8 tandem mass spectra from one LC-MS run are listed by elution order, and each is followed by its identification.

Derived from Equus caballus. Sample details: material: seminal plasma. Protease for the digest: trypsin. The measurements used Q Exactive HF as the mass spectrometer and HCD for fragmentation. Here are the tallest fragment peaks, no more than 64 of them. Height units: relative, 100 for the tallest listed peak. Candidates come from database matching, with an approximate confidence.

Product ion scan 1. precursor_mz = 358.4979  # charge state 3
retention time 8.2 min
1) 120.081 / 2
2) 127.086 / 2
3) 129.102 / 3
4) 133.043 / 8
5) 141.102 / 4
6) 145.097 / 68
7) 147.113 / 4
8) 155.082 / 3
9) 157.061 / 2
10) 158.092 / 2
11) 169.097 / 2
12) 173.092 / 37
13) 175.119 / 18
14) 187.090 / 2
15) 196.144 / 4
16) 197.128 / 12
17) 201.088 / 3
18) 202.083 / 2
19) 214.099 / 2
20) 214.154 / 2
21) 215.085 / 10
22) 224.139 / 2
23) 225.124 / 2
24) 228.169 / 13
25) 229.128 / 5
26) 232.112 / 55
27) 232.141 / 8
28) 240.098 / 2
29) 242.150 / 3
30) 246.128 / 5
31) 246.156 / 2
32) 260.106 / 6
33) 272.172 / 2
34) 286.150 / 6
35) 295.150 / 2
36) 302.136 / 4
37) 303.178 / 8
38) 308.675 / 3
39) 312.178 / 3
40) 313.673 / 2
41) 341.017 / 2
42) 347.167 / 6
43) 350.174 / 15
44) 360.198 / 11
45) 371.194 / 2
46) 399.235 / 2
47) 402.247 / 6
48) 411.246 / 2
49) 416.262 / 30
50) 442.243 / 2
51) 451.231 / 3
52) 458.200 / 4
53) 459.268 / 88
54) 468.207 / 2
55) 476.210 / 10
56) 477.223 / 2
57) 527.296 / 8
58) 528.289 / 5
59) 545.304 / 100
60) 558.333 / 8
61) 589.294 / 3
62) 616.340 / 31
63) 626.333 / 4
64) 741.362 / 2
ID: SNMDGSAVHR
ID confidence: 0.90
Calculated mass: 1072.4720 Da; Species: Equus caballus
Fragment ions: [(175.12, "y1+"), (312.18, "y2+"), (411.25, "y3+"), (626.33, "y6+"), (313.67, "y6++"), (741.36, "y7+"), (202.08, "b2+"), (158.09, "y1-NH3+"), (295.15, "y2-NH3+")]

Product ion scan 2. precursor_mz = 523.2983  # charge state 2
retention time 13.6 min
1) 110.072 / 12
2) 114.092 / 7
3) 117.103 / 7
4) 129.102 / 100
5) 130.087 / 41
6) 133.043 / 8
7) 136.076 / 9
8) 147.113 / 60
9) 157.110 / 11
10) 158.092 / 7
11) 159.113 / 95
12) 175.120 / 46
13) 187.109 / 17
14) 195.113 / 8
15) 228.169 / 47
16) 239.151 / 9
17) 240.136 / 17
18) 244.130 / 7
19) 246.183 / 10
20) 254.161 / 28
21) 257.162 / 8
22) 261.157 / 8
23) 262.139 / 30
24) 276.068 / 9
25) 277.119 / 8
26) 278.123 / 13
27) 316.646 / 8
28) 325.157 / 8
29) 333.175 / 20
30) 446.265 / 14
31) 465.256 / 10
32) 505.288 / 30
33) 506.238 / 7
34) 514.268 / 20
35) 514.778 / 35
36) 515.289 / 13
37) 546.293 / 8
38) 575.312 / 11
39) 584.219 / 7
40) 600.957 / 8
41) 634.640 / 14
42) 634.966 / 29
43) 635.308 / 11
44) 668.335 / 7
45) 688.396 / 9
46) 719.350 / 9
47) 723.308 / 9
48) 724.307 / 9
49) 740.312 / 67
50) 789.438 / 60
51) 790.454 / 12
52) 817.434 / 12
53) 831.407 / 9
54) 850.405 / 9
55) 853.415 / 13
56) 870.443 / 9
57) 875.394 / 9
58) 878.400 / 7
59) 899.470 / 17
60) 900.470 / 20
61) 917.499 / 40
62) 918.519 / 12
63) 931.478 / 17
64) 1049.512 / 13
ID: KQTIEIADK
ID confidence: 0.99
Calculated mass: 1044.5815 Da; Species: Equus caballus
Fragment ions: [(147.11, "y1+"), (262.14, "y2+"), (333.18, "y3+"), (446.27, "y4+"), (575.31, "y5+"), (688.40, "y6+"), (789.44, "y7+"), (917.50, "y8+"), (257.16, "b2+"), (899.47, "b8+"), (129.10, "y1-H2O+"), (130.09, "y1-NH3+"), (244.13, "y2-H2O+"), (900.47, "y8-NH3+"), (239.15, "b2-H2O+"), (240.14, "b2-NH3+"), (514.78, "precursor-NH3++")]

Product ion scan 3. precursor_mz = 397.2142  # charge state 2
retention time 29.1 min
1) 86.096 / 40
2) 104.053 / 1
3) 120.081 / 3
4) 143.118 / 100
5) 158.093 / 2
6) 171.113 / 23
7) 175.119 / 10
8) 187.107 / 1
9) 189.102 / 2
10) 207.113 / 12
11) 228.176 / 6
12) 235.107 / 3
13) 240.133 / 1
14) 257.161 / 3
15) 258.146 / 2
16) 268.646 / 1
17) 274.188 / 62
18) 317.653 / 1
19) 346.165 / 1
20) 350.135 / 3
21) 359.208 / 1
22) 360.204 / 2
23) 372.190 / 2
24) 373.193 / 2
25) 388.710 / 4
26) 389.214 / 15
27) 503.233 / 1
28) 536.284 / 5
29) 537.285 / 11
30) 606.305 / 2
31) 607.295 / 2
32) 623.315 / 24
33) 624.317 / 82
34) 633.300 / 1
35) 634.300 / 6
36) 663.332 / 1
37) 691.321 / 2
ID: GLSFDVR
ID confidence: 0.99
Calculated mass: 792.4130 Da; Species: Equus caballus
Fragment ions: [(175.12, "y1+"), (274.19, "y2+"), (389.21, "y3+"), (536.28, "y4+"), (268.65, "y4++"), (623.32, "y5+"), (171.11, "b2+"), (258.15, "b3+"), (158.09, "y1-NH3+"), (257.16, "y2-NH3+"), (372.19, "y3-NH3+"), (240.13, "b3-H2O+"), (143.12, "a2+"), (207.11, "int(SF-CO)"), (235.11, "int(SF)"), (350.14, "int(SFD)"), (86.10, "Imm-L/I"), (120.08, "Imm-F")]

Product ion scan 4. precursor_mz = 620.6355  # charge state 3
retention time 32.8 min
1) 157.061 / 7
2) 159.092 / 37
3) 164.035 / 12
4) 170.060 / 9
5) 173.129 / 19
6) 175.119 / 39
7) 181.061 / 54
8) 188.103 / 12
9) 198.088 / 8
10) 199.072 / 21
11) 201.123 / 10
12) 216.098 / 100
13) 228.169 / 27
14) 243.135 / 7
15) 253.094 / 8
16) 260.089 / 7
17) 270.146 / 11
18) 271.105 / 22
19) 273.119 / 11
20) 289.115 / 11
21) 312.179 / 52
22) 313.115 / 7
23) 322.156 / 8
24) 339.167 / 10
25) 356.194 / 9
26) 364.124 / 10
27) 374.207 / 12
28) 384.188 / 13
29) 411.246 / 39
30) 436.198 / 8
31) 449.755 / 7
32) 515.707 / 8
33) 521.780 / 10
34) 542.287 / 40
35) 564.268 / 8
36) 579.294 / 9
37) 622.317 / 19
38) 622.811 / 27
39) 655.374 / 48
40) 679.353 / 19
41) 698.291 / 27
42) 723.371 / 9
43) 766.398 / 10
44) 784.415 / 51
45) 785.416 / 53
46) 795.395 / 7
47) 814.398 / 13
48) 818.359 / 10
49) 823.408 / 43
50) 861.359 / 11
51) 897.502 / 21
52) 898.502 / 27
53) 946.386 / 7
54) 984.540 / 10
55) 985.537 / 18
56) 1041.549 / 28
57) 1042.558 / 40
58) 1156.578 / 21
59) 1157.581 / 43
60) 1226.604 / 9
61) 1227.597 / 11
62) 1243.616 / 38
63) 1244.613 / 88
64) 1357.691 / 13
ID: SQGGSSLSDGSLELMVHR
ID confidence: 0.99
Calculated mass: 1858.8843 Da; Species: Equus caballus
Fragment ions: [(175.12, "y1+"), (312.18, "y2+"), (411.25, "y3+"), (542.29, "y4+"), (655.37, "y5+"), (784.42, "y6+"), (897.50, "y7+"), (984.54, "y8+"), (1041.55, "y9+"), (1156.58, "y10+"), (1243.62, "y11+"), (622.32, "y11++"), (216.10, "b2+"), (273.12, "b3+"), (766.40, "y6-H2O+"), (814.40, "y16-NH3++"), (198.09, "b2-H2O+"), (199.07, "b2-NH3+"), (313.12, "b4-NH3+"), (946.39, "b11-NH3+"), (188.10, "a2+"), (173.13, "int(SL-CO)"), (201.12, "int(SL)"), (243.14, "int(LE)"), (260.09, "int(SDG)"), (289.12, "int(GGSS)")]

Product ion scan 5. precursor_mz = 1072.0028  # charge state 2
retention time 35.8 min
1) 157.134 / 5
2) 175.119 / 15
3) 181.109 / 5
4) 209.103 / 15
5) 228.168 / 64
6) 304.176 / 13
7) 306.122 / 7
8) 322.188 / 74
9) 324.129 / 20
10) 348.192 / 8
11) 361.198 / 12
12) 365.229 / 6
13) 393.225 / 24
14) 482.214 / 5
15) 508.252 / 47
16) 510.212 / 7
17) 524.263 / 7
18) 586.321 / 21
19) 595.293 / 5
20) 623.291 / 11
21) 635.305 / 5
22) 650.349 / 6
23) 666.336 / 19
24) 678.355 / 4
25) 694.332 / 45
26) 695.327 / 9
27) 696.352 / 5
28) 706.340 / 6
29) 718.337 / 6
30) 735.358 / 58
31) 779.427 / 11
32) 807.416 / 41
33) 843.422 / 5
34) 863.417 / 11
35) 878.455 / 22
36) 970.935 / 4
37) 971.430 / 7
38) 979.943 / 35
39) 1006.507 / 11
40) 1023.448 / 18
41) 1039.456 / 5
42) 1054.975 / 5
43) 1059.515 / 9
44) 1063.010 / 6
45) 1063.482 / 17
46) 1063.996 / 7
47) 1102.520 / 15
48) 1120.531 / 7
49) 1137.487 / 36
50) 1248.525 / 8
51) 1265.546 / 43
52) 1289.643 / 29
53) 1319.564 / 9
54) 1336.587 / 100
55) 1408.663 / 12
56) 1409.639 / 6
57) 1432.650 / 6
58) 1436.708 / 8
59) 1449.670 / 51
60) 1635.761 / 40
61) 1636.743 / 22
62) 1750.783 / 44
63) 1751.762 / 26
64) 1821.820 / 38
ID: ALHADWLAQNC[+57.0215]QPNYWR
ID confidence: 0.99
Calculated mass: 2141.9854 Da; Species: Equus caballus
Fragment ions: [(175.12, "y1+"), (361.20, "y2+"), (524.26, "y3+"), (735.36, "y5+"), (863.42, "y6+"), (1023.45, "y7+"), (1137.49, "y8+"), (1265.55, "y9+"), (1336.59, "y10+"), (1449.67, "y11+"), (1635.76, "y12+"), (1750.78, "y13+"), (1821.82, "y14+"), (979.94, "y15++"), (322.19, "b3+"), (393.23, "b4+"), (508.25, "b5+"), (694.33, "b6+"), (807.42, "b7+"), (878.46, "b8+"), (1006.51, "b9+"), (718.34, "y5-NH3+"), (1248.53, "y9-NH3+"), (1319.56, "y10-NH3+"), (1432.65, "y11-NH3+"), (970.94, "y15-H2O++"), (971.43, "y15-NH3++"), (304.18, "b3-H2O+"), (157.13, "a2+"), (365.23, "a4+"), (666.34, "a6+"), (779.43, "a7+"), (1063.48, "precursor-NH3++"), (181.11, "int(HA-CO)"), (209.10, "int(HA)"), (324.13, "int(HAD)"), (510.21, "int(HADW)")]

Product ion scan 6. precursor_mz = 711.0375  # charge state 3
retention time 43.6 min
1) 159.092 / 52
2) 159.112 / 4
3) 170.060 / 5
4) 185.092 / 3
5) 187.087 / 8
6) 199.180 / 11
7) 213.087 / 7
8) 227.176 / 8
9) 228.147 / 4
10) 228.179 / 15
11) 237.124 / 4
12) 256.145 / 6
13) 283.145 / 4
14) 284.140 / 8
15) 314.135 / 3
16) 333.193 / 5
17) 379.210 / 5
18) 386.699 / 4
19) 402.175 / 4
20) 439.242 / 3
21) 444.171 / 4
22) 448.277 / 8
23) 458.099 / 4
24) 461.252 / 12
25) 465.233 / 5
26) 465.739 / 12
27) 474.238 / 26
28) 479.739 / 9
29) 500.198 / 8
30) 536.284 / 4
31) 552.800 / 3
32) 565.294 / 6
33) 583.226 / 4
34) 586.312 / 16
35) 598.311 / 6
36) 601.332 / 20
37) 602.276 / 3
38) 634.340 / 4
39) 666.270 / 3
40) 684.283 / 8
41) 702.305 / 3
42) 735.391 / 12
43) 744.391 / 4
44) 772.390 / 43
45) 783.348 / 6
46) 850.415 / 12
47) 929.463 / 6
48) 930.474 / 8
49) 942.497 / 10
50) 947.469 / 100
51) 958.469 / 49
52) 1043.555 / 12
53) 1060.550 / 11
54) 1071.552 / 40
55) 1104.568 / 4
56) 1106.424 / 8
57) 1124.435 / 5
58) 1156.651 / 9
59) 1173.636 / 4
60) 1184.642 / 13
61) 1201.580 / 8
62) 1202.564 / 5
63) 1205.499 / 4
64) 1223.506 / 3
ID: RNPAFWWLIPDTADTTVK
ID confidence: 0.99
Calculated mass: 2130.0898 Da; Species: Equus caballus
Fragment ions: [(448.28, "y4+"), (634.34, "y6+"), (735.39, "y7+"), (850.42, "y8+"), (947.47, "y9+"), (474.24, "y9++"), (1060.55, "y10+"), (1173.64, "y11+"), (439.24, "b4+"), (586.31, "b5+"), (772.39, "b6+"), (386.70, "b6++"), (958.47, "b7+"), (479.74, "b7++"), (1071.55, "b8+"), (536.28, "b8++"), (1184.64, "b9+"), (929.46, "y9-H2O+"), (465.23, "y9-H2O++"), (744.39, "a6+"), (930.47, "a7+"), (1043.56, "a8+"), (185.09, "int(PD-CO)"), (199.18, "int(LI-CO)"), (213.09, "int(PD)"), (227.18, "int(LI)"), (314.14, "int(PDT)"), (500.20, "int(PDTAD)"), (159.09, "Imm-W")]

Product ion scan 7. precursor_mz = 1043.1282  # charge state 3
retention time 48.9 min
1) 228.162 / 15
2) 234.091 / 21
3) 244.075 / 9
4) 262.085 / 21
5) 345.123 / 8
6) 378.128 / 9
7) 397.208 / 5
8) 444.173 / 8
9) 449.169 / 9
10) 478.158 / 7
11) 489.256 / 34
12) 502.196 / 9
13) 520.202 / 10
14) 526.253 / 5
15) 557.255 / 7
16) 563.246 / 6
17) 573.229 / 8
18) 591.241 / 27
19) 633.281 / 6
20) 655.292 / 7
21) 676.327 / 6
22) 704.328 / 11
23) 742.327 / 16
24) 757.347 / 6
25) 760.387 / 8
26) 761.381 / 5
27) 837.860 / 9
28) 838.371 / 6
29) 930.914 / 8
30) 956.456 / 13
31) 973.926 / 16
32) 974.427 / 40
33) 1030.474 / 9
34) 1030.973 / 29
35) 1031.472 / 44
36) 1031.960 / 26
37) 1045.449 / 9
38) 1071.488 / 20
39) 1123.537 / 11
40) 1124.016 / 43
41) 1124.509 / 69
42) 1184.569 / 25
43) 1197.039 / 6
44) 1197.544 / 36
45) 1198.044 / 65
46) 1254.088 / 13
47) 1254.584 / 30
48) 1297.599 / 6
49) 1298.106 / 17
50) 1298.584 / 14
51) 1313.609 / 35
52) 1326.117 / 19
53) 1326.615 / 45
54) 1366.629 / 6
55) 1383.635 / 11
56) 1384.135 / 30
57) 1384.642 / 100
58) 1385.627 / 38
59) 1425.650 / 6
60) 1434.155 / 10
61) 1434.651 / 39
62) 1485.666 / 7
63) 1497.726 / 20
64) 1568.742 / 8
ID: C[+57.0215]TTDGSLFWISWC[+57.0215]SVTTSYDRDGAWR
ID confidence: 0.90
Calculated mass: 3126.3600 Da; Species: Equus caballus
Fragment ions: [(489.26, "y4+"), (760.39, "y6+"), (757.35, "y13++"), (973.93, "y16++"), (1030.47, "y17++"), (1197.04, "y19++"), (262.09, "b2+"), (478.16, "b4+"), (655.29, "y11-H2O++"), (244.08, "b2-H2O+"), (345.12, "b3-H2O+"), (234.09, "a2+")]

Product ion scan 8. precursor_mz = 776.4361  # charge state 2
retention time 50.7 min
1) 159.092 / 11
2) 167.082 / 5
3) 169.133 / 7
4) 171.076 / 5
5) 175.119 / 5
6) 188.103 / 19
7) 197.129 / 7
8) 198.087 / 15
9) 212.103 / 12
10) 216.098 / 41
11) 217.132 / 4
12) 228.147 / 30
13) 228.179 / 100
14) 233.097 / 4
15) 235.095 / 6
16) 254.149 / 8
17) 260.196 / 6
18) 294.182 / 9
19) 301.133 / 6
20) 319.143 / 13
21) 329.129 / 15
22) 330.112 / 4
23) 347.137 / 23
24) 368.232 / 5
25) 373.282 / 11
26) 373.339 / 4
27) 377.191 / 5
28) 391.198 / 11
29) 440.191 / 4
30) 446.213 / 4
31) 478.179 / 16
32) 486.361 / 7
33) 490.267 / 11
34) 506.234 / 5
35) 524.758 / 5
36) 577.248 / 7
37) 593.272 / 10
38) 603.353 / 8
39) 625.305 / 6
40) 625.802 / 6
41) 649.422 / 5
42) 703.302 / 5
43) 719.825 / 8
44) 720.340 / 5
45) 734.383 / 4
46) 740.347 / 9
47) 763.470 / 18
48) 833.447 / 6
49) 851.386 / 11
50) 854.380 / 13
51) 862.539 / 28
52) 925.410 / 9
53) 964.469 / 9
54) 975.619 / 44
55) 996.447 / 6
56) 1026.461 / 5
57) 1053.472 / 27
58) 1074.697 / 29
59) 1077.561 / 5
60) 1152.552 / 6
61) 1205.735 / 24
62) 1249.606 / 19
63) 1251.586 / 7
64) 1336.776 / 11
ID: NTMMVLVNYILLK
ID confidence: 0.99
Calculated mass: 1550.8564 Da; Species: Equus caballus
Fragment ions: [(260.20, "y2+"), (373.28, "y3+"), (486.36, "y4+"), (649.42, "y5+"), (763.47, "y6+"), (862.54, "y7+"), (975.62, "y8+"), (1074.70, "y9+"), (1205.74, "y10+"), (1336.78, "y11+"), (216.10, "b2+"), (347.14, "b3+"), (478.18, "b4+"), (577.25, "b5+"), (198.09, "b2-H2O+"), (329.13, "b3-H2O+"), (330.11, "b3-NH3+"), (188.10, "a2+"), (319.14, "a3+"), (233.10, "int(TM)"), (391.20, "int(NYI)"), (490.27, "int(LVNY)")]
Probably mixed in: LAMQEFMILPVGAANFSEAMR (3+), giving y1+ 175.12, y5+ 593.27, b6+ 720.34, y7+ 854.38, b8+ 964.47, y10+ 1053.47, y11+ 1152.55, y12+ 1249.61